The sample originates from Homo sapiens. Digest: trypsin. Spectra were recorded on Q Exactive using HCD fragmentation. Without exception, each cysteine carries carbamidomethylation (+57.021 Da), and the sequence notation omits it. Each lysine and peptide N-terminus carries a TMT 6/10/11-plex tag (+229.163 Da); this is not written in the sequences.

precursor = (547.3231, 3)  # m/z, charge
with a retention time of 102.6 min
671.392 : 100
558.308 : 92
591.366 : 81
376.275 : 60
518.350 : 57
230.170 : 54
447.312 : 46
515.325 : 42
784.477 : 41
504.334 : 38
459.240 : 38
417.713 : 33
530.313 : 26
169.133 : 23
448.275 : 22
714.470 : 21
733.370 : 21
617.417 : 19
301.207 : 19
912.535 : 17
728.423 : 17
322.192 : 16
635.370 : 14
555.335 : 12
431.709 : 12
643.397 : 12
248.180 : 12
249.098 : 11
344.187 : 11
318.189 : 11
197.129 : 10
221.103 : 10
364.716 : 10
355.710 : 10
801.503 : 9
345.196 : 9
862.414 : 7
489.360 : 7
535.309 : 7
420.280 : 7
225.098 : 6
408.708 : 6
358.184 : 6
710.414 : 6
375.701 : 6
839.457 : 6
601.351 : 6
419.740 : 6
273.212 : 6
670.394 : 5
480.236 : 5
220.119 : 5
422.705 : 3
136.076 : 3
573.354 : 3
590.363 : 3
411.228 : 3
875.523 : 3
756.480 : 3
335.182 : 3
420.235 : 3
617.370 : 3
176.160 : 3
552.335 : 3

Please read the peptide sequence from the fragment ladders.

The precursor at m/z 547.3231 with charge 3+ has a neutral mass of 1638.947 Da.

Series: y; read from: C-terminus; start: water plus a proton (19.018):
y1 376.275: +357.257 = K(+229.16)
y2 447.312: +71.037 = A
y3 504.334: +57.022 = G
y4 591.366: +87.032 = S
y5 728.423: +137.057 = H
From the final y ion to the whole peptide (MH+): 911.53 = a stretch that the mass alone does not identify

b series, reading in from the N-terminus, initial value a proton (1.007):
b1 345.196: +344.189 = D with the terminal +229.16
b2 459.240: +114.044 = N
b3 558.308: +99.068 = V
b4 671.392: +113.084 = L/I
b5 784.477: +113.085 = L/I
b6 912.535: +128.058 = Q

The matching peptide is DNVLIQHSGAK; 1638.946 Da is its calculated mass. The ladders do not distinguish L from I.

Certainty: secure, 99%
Peaks accounted for:
225.098: internal HS
230.170: intact tag
345.196: b1
355.710: y5-H2O^2+
364.716: y5^2+
376.275: y1
419.740: y6-H2O^2+
420.235: y6-NH3^2+
447.312: y2
459.240: b2
504.334: y3
530.313: a3
558.308: b3
573.354: y4-H2O
591.366: y4
643.397: a4
671.392: b4
710.414: y5-H2O
728.423: y5
756.480: a5
784.477: b5
839.457: y6-NH3
912.535: b6